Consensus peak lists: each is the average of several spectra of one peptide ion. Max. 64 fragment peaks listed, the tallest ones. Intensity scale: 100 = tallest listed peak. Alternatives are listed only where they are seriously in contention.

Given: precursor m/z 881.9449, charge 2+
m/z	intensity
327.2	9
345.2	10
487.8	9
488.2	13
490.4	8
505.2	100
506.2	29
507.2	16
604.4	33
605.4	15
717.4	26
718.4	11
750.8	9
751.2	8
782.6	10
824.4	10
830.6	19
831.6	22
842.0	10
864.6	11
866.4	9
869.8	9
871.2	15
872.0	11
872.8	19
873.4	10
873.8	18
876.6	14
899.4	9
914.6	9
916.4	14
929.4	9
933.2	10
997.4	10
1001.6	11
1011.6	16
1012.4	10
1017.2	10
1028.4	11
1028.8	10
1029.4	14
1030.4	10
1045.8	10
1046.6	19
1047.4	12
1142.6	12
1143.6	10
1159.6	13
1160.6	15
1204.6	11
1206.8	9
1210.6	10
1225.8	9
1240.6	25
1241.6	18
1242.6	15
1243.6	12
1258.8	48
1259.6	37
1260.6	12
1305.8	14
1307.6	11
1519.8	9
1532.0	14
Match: NETLTC[+57.0215]DVLLVC[+57.0215]IGR
Confidence in the match: 99%
Could also be: none
Calculated monoisotopic mass: 1761.8753 Da
Bonds covered: 8 of 14
Explained peaks: y4 505.2; b11 1258.8; y5 604.4; y4 isotope 506.2; y6 717.4; b11-18 1240.6; b9 1046.6; y7 830.6; b11-18 isotope 1241.6; y5 isotope 605.4; b8-17 916.4; y11 1305.8; b13 1532.0; b10 1159.6; b9 isotope 1047.4; b10-17 1142.6; y6 isotope 718.4; y10 1204.6; b3 or y3 345.2; b10-17 isotope 1143.6; b3-18 327.2; y13 1519.8

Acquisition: The sample was prepared from Danio rerio. Method used for fragmentation: CID. The fragment scans are low resolution (about ±0.5 m/z).